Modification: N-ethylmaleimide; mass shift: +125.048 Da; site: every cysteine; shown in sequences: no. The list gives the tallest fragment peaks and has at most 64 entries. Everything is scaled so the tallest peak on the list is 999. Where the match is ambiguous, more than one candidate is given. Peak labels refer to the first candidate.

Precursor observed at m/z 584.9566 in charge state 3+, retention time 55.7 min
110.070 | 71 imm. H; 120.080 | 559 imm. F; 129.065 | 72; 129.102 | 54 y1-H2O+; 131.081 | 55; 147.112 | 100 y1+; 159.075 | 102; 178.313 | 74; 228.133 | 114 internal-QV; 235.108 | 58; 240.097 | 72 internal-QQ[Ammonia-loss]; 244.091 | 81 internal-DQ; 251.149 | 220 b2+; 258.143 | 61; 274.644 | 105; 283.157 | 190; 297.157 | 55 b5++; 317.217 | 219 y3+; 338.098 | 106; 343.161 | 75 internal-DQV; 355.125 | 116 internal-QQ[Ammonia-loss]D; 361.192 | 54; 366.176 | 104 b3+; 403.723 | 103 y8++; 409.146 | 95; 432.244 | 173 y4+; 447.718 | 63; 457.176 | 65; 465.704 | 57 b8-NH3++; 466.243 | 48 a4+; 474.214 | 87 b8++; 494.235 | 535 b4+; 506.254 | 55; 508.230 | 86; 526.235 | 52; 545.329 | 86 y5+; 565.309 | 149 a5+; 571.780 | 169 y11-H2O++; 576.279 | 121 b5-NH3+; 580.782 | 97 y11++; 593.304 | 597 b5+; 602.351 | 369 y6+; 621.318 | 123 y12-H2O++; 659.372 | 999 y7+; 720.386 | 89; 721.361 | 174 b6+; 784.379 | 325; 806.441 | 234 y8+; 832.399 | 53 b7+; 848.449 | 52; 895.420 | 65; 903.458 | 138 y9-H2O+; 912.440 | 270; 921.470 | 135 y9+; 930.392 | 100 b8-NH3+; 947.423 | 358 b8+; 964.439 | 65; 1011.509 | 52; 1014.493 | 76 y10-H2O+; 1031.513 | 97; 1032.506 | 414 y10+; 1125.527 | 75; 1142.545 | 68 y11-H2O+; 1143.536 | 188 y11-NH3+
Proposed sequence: LHDQVQQ[Ammonia-loss]DFGGLDGLK (confidence 0.85)
Calculated mass: 1751.8479 Da
Matched intensity: 76%
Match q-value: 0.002
Observed mass: 1751.848 Da
Residues the ladder does not order: L1-H2, G14-L15

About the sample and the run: Species in the dataset: Yarrowia lipolytica and Rhodotorula toruloides. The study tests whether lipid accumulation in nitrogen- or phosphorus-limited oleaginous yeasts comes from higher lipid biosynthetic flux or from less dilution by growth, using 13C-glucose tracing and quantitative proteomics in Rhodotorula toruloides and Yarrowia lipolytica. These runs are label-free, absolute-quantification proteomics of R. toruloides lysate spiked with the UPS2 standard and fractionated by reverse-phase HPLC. Experimental condition: strain: IFO0880; material: cells; method: label-free data-dependent acquisition, Orbitrap Fusion Lumos. Proteolytic enzyme: trypsin. How were the ions fragmented? By HCD.